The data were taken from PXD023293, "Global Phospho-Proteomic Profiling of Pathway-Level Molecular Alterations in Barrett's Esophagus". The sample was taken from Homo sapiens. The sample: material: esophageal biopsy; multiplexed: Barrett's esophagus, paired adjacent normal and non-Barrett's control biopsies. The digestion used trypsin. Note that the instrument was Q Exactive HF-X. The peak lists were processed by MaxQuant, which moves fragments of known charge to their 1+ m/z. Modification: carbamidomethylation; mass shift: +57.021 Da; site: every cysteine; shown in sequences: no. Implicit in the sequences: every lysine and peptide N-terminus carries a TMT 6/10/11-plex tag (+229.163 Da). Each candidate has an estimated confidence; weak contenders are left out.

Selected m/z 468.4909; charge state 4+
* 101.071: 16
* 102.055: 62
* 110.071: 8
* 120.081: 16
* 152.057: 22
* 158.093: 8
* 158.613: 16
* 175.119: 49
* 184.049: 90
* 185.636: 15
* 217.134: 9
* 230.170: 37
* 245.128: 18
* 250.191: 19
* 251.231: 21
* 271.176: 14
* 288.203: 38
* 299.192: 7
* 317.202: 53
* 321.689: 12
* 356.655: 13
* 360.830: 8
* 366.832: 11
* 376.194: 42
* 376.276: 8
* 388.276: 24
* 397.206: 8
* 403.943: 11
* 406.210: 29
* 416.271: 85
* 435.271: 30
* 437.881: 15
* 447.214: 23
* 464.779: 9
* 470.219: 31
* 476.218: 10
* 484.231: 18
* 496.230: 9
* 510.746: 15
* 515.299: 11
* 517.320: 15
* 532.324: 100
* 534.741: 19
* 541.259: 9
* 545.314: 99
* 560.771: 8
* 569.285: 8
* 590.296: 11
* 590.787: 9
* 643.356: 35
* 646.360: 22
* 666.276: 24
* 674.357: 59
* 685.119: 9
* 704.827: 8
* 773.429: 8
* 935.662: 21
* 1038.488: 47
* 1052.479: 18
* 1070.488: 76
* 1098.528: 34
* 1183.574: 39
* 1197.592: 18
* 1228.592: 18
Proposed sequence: LSDEEM(+15.99)ATILSFNR (0.55)
Precursor neutral mass: 1869.934 Da
Labelled peaks:
102.055  E immonium
120.081  F immonium
158.093  y1-NH3
175.119  y1
230.170  intact tag
517.320  a3
545.314  b3
590.296  y10-H2O^2
590.787  y10-NH3^2
646.360  a4
674.357  b4
1197.592  y10